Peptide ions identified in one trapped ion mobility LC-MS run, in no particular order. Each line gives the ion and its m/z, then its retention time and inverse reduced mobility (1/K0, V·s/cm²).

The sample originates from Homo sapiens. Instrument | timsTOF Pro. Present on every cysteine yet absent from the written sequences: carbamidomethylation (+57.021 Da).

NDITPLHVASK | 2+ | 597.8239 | 32.8 min | 0.907
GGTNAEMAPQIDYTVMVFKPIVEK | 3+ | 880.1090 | 85.4 min | 1.093
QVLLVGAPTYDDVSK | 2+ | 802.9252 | 61.0 min | 1.050
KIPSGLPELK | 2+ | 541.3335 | 43.4 min | 0.895
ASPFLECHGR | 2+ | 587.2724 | 26.0 min | 0.884
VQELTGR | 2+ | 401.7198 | 16.1 min | 0.758
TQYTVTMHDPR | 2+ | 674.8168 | 30.7 min | 0.974
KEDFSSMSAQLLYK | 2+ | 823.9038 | 58.7 min | 1.069
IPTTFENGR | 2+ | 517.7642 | 32.6 min | 0.845
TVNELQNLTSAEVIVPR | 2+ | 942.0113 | 74.8 min | 1.123
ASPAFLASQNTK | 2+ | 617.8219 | 35.2 min | 0.925
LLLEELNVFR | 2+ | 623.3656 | 88.3 min | 0.925
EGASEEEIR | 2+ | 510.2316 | 18.8 min | 0.824
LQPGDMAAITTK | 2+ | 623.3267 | 46.8 min | 0.920
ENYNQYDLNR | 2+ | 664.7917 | 33.0 min | 0.929
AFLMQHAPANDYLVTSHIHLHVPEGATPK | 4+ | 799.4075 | 63.2 min | 1.018
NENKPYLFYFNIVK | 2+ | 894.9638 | 76.0 min | 1.102
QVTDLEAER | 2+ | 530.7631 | 19.1 min | 0.861
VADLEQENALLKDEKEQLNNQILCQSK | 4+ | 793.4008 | 65.8 min | 0.966
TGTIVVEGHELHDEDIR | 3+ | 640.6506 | 41.8 min | 0.907
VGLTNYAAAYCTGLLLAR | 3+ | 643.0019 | 82.8 min | 0.937
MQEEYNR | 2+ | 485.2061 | 14.2 min | 0.820
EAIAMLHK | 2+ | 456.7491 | 28.3 min | 0.815
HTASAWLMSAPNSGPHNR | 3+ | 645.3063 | 35.9 min | 0.934
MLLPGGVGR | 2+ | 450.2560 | 46.8 min | 0.779
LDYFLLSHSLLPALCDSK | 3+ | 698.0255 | 94.0 min | 0.867
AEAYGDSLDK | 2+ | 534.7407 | 32.2 min | 0.860
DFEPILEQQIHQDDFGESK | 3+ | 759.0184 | 69.5 min | 0.905
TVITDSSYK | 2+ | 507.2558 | 27.0 min | 0.832
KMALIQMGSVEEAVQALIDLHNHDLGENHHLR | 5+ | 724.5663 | 90.0 min | 0.945
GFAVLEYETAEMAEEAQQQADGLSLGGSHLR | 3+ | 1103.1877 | 97.3 min | 1.234
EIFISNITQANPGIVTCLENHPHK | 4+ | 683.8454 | 72.3 min | 0.897
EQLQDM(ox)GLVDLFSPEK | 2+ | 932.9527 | 80.6 min | 1.125
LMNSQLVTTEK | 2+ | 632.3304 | 37.4 min | 0.942
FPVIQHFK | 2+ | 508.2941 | 41.2 min | 0.850
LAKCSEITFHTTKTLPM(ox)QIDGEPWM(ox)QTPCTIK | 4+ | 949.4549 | 70.4 min | 1.025
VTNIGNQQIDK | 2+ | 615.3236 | 27.0 min | 0.903
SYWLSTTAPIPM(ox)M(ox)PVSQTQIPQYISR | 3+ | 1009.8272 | 81.3 min | 1.046
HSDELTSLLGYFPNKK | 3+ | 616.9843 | 67.1 min | 0.930
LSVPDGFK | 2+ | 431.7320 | 46.9 min | 0.765
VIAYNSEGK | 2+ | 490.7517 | 20.5 min | 0.832
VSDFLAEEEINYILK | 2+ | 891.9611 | 93.1 min | 1.124
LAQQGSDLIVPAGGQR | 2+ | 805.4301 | 44.7 min | 1.040
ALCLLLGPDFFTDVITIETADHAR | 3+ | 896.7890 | 108.3 min | 1.079
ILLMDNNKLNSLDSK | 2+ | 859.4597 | 69.9 min | 1.102
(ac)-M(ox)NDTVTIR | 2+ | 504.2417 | 37.1 min | 0.840